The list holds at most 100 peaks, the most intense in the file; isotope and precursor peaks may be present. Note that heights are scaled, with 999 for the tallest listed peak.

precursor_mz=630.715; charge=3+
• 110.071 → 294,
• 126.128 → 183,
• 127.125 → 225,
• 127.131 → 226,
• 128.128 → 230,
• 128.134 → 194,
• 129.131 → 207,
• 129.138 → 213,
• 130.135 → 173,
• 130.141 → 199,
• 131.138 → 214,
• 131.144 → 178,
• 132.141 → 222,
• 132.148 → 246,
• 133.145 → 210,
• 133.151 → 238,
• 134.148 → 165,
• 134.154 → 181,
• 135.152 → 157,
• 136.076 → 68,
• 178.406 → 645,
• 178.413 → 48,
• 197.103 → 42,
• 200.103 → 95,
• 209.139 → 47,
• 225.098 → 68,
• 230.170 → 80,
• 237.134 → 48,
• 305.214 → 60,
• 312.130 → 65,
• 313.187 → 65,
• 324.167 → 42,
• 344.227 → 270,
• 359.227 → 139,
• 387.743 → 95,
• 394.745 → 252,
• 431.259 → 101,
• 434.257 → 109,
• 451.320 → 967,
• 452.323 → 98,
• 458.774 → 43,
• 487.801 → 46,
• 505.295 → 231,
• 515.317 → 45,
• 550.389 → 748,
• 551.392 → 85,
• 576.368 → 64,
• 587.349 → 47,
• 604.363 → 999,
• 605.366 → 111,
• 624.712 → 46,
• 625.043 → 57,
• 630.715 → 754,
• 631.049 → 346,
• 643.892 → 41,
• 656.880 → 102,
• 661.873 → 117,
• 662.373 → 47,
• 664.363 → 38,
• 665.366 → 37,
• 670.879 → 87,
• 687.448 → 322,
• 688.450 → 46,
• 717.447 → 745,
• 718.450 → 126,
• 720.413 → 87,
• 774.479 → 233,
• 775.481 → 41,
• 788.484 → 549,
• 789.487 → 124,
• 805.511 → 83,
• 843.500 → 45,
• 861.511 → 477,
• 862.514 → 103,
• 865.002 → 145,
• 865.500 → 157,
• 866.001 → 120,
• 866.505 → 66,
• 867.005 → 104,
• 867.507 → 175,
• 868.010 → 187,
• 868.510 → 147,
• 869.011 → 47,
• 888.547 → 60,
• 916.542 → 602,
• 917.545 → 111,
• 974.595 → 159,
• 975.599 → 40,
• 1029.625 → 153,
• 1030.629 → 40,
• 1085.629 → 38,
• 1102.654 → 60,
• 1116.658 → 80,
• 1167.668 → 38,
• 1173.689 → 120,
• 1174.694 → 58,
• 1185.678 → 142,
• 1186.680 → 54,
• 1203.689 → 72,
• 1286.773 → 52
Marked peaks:
m/z 451.320: y1
m/z 550.389: y2
m/z 687.448: y3
m/z 344.227: y3^2+
m/z 774.479: y4
m/z 387.743: y4^2+
m/z 861.511: y5
m/z 431.259: y5^2+
m/z 974.595: y6
m/z 487.801: y6^2+
m/z 1102.654: y7
m/z 1173.689: y8
m/z 587.349: y8^2+
m/z 1286.773: y9
m/z 643.892: y9^2+
m/z 434.257: b1
m/z 505.295: b2
m/z 604.363: b3
m/z 717.447: b4
m/z 788.484: b5
m/z 916.542: b6
m/z 1029.625: b7
m/z 1116.658: b8
m/z 1203.689: b9
m/z 670.879: b10^2+
m/z 720.413: b11^2+
m/z 843.500: y5-H2O
m/z 1085.629: y7-NH3
m/z 1185.678: b9-H2O
m/z 661.873: b10-H2O^2+
m/z 576.368: a3
m/z 888.547: a6
m/z 624.712: precursor-H2O^3+
m/z 630.715: precursor^3+
m/z 197.103: internal SH-CO
m/z 200.103: internal AQ
m/z 209.139: internal HV-CO
m/z 225.098: internal SH
m/z 237.134: internal HV
m/z 312.130: internal SSH
m/z 313.187: internal IAQ
m/z 324.167: internal SHV
m/z 110.071: imm(H)
m/z 305.214: cleaved tag
m/z 126.128: reporter
m/z 127.125: reporter
m/z 127.131: reporter
m/z 128.128: reporter
m/z 128.134: reporter
m/z 129.131: reporter
m/z 129.138: reporter
m/z 130.135: reporter
m/z 130.141: reporter
m/z 131.138: reporter
m/z 131.144: reporter
m/z 132.141: reporter
m/z 132.148: reporter
m/z 133.145: reporter
m/z 133.151: reporter
m/z 134.148: reporter
m/z 134.154: reporter
m/z 135.152: reporter
m/z 452.323: y1 M+1
m/z 551.392: y2 M+1
m/z 605.366: b3 M+1
m/z 625.043: precursor-H2O^3+ M+1
m/z 631.049: precursor^3+ M+1
m/z 662.373: b10-H2O^2+ M+1
m/z 688.450: y3 M+1
m/z 718.450: b4 M+1
m/z 775.481: y4 M+1
m/z 789.487: b5 M+1
m/z 862.514: y5 M+1
m/z 917.545: b6 M+1
m/z 975.599: y6 M+1
m/z 1030.629: b7 M+1
m/z 1174.694: y8 M+1
m/z 1186.680: b9-H2O M+1
ID: [TMTpro]-EAVIAQISSHVK[TMTpro]
Assignment confidence: almost certain, 99%
Could also be: none
Mods: a TMTpro tag on the N-terminus and a TMTpro tag on K12
Calculated monoisotopic mass: 1889.1231 Da
Matched intensity: 84%
Cleavages seen: 11 of 11
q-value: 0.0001
Organism: Homo sapiens
Observed mass: 1889.123 Da
Residues whose order the peaks leave open: none

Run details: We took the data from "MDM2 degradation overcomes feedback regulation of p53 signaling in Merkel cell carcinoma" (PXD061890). The sample derives from Homo sapiens. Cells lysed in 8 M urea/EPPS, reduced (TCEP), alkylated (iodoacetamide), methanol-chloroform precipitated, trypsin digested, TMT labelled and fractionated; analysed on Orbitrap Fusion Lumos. For digestion, trypsin was used. Instrument used: Orbitrap Fusion Lumos. Fragmentation used: HCD.